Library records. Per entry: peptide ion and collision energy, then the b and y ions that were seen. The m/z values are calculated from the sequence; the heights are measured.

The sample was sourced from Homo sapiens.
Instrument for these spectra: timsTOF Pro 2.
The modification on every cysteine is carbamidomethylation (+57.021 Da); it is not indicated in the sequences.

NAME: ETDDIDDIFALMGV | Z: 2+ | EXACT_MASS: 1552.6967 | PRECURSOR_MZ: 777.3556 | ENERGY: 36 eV
Ion m/z  rel_int (%)  ion
231.098  100  b2
306.148  28  y3
461.151  32  b4
490.269  45  y5
637.338  43  y6
804.289  20  b7
917.373  40  b8
1135.479  21  b10

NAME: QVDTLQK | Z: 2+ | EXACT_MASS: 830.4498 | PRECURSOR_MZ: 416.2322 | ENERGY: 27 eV
Ion m/z  rel_int (%)  ion
228.134  32  b2
275.171  15  y2
343.161  31  b3
388.255  49  y3
444.209  16  b4
489.303  53  y4
604.330  100  y5
685.352  30  b6
703.398  34  y6

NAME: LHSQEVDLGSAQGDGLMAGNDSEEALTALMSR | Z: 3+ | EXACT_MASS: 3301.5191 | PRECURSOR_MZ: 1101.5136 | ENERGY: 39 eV
Ion m/z  rel_int (%)  ion
251.150  63  b2
694.352  53  b6
804.387  98  b16^2
848.387  100  y16^2
862.482  42  y8
905.425  100  b18^2
922.463  67  b8
1162.528  17  y23^2
1265.612  35  b12

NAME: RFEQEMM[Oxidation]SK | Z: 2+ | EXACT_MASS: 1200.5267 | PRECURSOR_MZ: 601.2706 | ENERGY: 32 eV
Ion m/z  rel_int (%)  ion
234.145  55  y2
304.177  16  b2
381.180  69  y3
433.219  16  b3
512.221  95  y4
561.278  39  b4
690.321  42  b5
769.322  35  y6
821.361  100  b6
968.396  19  b7

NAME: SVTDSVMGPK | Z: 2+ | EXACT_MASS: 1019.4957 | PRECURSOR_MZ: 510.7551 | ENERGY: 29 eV
Ion m/z  rel_int (%)  ion
432.228  36  y4
490.214  45  b5
531.296  52  y5
618.328  40  y6
733.355  22  y7
834.403  100  y8

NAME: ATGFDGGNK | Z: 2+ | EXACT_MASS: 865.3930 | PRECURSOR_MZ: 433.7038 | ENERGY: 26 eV
Ion m/z  rel_int (%)  ion
261.156  28  y2
318.177  23  y3
375.199  53  y4
490.226  32  y5
637.294  47  y6
694.315  100  y7
720.295  19  b8
795.363  14  y8

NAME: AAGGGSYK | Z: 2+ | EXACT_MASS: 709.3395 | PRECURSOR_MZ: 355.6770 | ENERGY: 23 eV
Ion m/z  rel_int (%)  ion
310.176  15  y2
397.208  16  y3
401.178  18  b6
454.230  13  y4
511.251  15  y5
568.273  100  y6
639.310  19  y7

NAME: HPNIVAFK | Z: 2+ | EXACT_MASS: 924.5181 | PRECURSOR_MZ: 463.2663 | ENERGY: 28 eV
Ion m/z  rel_int (%)  ion
235.119  100  b2
294.181  42  y2
349.162  29  b3
365.218  66  y3
462.246  56  b4
464.287  42  y4
561.314  49  b5
577.371  55  y5
632.352  75  b6
691.414  44  y6
779.420  18  b7
788.466  85  y7

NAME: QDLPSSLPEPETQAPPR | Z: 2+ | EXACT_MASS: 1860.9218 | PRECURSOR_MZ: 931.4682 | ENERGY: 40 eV
Ion m/z  rel_int (%)  ion
244.093  54  b2
272.172  28  y2
357.177  55  b3
369.224  49  y3
440.262  98  y4
541.262  25  b5
568.320  47  y5
628.294  40  b6
669.368  12  y6
741.378  100  b7
798.410  45  y7
895.463  11  y8
967.473  28  b9
1121.559  47  y10
1505.759  11  y14

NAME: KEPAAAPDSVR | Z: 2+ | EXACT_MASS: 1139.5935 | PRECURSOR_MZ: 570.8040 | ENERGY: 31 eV
Ion m/z  rel_int (%)  ion
361.219  17  y3
426.235  35  b4
573.299  62  y5
644.336  72  y6
715.373  32  y7
786.410  100  y8
883.463  89  y9
1012.506  15  y10

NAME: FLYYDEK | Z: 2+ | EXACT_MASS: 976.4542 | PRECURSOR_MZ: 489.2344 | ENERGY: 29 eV
Ion m/z  rel_int (%)  ion
261.160  32  b2
276.155  12  y2
391.182  84  y3
424.223  12  b3
554.246  57  y4
587.286  5  b4
717.309  100  y5
830.393  38  y6

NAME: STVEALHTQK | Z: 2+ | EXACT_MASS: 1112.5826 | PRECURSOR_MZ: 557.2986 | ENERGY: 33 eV
Ion m/z  rel_int (%)  ion
275.171  51  y2
376.219  97  y3
417.198  100  b4
488.235  36  b5
513.278  34  y4
601.319  53  b6
626.362  30  y5
697.399  53  y6
738.378  14  b7
826.442  69  y7
839.426  15  b8
925.510  64  y8

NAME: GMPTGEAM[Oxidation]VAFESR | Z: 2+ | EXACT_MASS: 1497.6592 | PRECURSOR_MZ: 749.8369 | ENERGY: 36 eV
Ion m/z  rel_int (%)  ion
387.170  100  b4
538.262  100  y4
573.234  20  b6
609.299  18  y5
644.271  18  b7
708.367  53  y6
890.375  42  b9

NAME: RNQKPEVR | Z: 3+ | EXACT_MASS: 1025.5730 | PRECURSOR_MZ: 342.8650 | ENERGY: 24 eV
Ion m/z  rel_int (%)  ion
271.151  75  b2
274.187  33  y2
399.210  39  b3
403.230  62  y3
500.283  100  y4
527.305  48  b4